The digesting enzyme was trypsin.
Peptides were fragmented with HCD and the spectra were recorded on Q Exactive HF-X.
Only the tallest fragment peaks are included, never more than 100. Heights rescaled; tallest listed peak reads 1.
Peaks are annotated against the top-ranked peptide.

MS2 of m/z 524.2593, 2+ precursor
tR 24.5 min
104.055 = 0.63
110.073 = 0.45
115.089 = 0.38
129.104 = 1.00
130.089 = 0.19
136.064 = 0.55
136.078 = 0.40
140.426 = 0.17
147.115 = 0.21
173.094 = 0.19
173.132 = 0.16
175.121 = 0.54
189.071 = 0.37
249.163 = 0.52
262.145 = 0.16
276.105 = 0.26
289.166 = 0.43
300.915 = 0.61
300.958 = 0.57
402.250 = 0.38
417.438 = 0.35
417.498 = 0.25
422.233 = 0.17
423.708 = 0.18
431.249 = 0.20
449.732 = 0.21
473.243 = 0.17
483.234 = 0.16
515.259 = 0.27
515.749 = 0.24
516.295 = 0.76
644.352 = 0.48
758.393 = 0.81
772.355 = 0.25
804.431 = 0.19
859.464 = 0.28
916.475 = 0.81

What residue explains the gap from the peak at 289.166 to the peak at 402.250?
Gap: 113.084 | Match: leucine or isoleucine (L/I) | Residue mass: 113.084

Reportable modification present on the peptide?
No.

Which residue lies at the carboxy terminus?
Arginine (R).

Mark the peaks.
175.121 y1 +R | 289.166 y2 +N | 402.250 y3 +L | 516.295 y4 +N | 644.352 y5 +Q | 758.393 y6 +N | 916.475 y8 +GT | 189.071 b2 +MG | 449.732 y8-H2O++ | 515.259 precursor-H2O++ | 515.749 precursor-NH3++ | 104.055 immonium M

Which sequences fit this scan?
{"MGTNQNLNR": "confident"}

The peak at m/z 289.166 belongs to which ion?
The peak at m/z 289.166 belongs to y2, i.e. the last 2 residues (NR), charge 1+.

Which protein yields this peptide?
Amino acid permease (KII88_09165, A0AB35G130, Leuconostoc gelidum), residues 1 to 9.